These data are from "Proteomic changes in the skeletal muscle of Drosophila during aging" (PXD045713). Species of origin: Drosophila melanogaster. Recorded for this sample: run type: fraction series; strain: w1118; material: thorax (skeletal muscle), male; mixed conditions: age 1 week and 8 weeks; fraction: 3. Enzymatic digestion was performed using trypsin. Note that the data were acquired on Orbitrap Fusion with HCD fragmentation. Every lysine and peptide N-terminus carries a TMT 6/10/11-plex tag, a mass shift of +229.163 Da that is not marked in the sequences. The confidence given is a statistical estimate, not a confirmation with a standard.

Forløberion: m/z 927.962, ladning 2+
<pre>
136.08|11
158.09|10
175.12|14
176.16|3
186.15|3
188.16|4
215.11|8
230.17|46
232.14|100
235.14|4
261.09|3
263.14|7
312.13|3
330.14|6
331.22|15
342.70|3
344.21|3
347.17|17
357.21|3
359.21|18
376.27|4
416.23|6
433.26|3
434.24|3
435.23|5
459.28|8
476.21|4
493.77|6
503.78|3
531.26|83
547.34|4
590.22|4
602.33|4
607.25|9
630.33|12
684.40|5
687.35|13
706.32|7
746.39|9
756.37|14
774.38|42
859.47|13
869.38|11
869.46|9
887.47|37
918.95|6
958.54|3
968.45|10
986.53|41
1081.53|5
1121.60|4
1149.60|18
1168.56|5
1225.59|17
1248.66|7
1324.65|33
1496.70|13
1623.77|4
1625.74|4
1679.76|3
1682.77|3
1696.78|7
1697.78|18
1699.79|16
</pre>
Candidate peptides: {"EGDVGSIVYVMEDGR": "highly likely"}
Mods: only the fixed ones
Elemental formula: C76[13C]4H128N19[15N]O28S
Theoretical neutral mass: 1853.9032 Da
Explained intensity: 86%
Backbone bonds with an ion: 14 of 14
Source protein: cGMP-dependent protein kinase, isozyme 2 forms cD4/T1/T3A/T3B (for, Q03043)
Residues: 550-564
Protein's organism: Drosophila melanogaster
Neutral mass: 1853.909 Da
Peak annotations: 136.08 (imm Y); 158.09 (y1-NH3); 175.12 (y1); 215.11 (y2-NH3); 230.17 (intact tag); 232.14 (y2); 235.14 (int VY-CO); 261.09 (int ME); 263.14 (int VY); 330.14 (y3-NH3); 331.22 (a1); 347.17 (y3); 357.21 (int VGSI); 359.21 (b1); 416.23 (b2); 476.21 (y4); 531.26 (b3); 590.22 (y5-NH3); 602.33 (a4); 607.25 (y5); 630.33 (b4); 687.35 (b5); 706.32 (y6); 746.39 (a6); 756.37 (b6-H2O); 774.38 (b6); 859.47 (a7); 869.38 (y7); 869.46 (b7-H2O); 887.47 (b7); 918.95 (precursor-H2O²⁺); 958.54 (a8); 968.45 (y8); 986.53 (b8); 1081.53 (y9); 1121.60 (a9); 1149.60 (b9); 1168.56 (y10); 1225.59 (y11); 1248.66 (b10); 1324.65 (y12); 1496.70 (y14); 1623.77 (b13)